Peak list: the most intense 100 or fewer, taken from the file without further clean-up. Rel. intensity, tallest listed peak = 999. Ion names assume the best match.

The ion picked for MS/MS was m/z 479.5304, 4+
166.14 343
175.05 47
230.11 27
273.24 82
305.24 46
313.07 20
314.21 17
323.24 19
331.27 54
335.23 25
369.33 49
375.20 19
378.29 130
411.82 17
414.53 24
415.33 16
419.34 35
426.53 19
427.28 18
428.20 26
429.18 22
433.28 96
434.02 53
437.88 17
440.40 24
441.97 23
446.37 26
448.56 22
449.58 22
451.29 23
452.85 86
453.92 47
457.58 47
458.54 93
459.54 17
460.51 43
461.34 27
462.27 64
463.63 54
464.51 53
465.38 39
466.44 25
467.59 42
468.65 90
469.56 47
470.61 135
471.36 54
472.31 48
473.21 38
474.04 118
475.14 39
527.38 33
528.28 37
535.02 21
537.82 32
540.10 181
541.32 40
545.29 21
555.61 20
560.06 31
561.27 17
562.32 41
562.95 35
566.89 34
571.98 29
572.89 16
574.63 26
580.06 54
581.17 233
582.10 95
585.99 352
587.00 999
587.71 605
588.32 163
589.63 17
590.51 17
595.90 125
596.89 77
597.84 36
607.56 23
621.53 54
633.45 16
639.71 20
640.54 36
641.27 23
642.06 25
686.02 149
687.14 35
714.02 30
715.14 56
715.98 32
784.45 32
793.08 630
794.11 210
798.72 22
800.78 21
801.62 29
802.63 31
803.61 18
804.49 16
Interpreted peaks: 175.05: y1 +R, 331.27: y2 +R, 166.14: y2++, 446.37: y3 +D, 545.29: y4 +V, 273.24: y4++, 433.28: b2++ +[TMTpro]-K[TMTpro]Q, 540.10: b4++ +VN, 686.02: b6++ +YE, 793.08: b8++ +VD
Peptide: [TMTpro]-K[TMTpro]QVNYEVDRR - 99%
Calculated monoisotopic mass: 1914.0932 Da
Share of listed intensity explained: 22%
Cleavages seen: 6 of 9
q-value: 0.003
Protein: Acetyl-CoA carboxylase 1 (ACACA, Q13085)
Measured neutral mass: 1914.092 Da
Order not shown by the fragments: K1-Q2, V3-N4, Y5-E6

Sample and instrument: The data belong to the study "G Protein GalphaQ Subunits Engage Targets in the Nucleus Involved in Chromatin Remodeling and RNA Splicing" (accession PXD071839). Species sampled: Homo sapiens. Sample details: strain: HEK293A; material: cells; extract: streptavidin pulldown of biotinylated proteins; multiplexed conditions: Galphaq(Q209L)-TurboID, Galphaq(wild type)-TurboID, TurboID-CaaX control. The protease used was trypsin. Recorded with CID fragmentation (instrument: Orbitrap Fusion). Fragments were measured at unit resolution, so match them within 0.5 m/z.